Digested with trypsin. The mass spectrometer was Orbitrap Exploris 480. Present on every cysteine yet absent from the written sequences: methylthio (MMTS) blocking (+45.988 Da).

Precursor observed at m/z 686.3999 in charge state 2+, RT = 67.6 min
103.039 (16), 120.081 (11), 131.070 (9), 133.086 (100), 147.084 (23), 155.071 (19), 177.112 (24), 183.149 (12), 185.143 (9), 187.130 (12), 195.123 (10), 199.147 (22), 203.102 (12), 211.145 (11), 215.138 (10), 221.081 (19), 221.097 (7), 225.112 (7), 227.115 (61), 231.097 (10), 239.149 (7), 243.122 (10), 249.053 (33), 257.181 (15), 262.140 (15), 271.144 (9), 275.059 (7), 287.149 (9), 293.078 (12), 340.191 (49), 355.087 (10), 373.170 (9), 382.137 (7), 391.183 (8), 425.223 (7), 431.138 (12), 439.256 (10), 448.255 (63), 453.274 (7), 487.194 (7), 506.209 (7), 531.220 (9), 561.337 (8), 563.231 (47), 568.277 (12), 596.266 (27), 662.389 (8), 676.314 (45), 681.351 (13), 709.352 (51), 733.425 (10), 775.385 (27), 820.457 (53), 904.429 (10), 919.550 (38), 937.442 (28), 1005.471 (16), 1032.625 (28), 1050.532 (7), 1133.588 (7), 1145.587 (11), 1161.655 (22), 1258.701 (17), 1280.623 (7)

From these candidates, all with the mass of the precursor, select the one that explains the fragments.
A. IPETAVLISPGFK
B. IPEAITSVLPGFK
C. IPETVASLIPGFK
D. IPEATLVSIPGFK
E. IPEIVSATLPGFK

The answer is IPEIVSATLPGFK, option E. Compare the matched b and y ions: 6 for A, 7 for B, 7 for C, 7 for D and 11 for E.

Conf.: 99%
Peak labels: 120.081 immonium F; 183.149 a2; 211.145 b2; 340.191 b3; 439.256 PEIV internal; 448.255 y4; 453.274 b4; 561.337 y5; 662.389 y6; 733.425 y7; 820.457 y8; 1032.625 y10; 1161.655 y11; 1258.701 y12
Further peaks fit a co-eluting peptide: LTEDHIPMLTEVLGDEDK, 3+, precursor 685.67. Ions: 215.138 b2; 262.140 y2; 391.183 y3; 506.209 y4; 563.231 y5; 596.266 b5; 676.314 y6; 709.352 b6; 775.385 y7; 904.429 y8; 937.442 b8; 1005.471 y9; 1050.532 b9; 1280.623 b11